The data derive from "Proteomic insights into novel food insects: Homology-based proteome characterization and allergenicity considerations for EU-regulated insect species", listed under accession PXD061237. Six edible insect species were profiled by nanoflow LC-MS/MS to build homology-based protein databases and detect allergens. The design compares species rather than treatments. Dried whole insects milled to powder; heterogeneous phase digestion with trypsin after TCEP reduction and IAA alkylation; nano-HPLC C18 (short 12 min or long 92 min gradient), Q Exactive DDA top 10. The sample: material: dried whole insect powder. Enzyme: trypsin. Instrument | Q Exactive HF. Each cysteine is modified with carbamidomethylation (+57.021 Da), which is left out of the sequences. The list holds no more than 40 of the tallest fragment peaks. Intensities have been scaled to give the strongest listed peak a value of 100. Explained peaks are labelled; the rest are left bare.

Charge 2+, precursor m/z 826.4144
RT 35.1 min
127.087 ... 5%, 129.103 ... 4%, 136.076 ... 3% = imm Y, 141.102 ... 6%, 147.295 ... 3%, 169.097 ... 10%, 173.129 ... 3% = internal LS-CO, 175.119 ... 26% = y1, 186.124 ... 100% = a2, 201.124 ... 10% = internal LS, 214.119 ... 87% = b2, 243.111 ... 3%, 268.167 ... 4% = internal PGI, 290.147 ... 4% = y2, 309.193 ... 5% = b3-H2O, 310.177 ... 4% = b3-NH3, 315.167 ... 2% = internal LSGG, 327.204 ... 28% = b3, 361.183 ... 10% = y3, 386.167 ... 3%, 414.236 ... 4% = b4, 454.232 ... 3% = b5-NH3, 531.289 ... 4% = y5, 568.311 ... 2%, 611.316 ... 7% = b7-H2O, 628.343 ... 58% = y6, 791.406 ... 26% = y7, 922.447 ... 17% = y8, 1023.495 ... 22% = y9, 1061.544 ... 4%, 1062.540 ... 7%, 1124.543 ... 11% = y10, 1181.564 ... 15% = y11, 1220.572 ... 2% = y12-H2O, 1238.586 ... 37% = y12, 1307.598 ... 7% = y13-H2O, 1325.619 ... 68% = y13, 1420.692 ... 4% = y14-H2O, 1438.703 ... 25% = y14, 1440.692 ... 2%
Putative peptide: NVLSGGTTMYPGIADR
Probability: 99%
Mods: none; Molecular formula: C70H114N20O24S; Monoisotopic mass: 1650.8036 Da; Error: +6.5 ppm; Measured neutral mass: 1650.814 Da; Cleavage: one end was not made by the enzyme; Order not fixed by the main ion series: N1-V2, G12-I13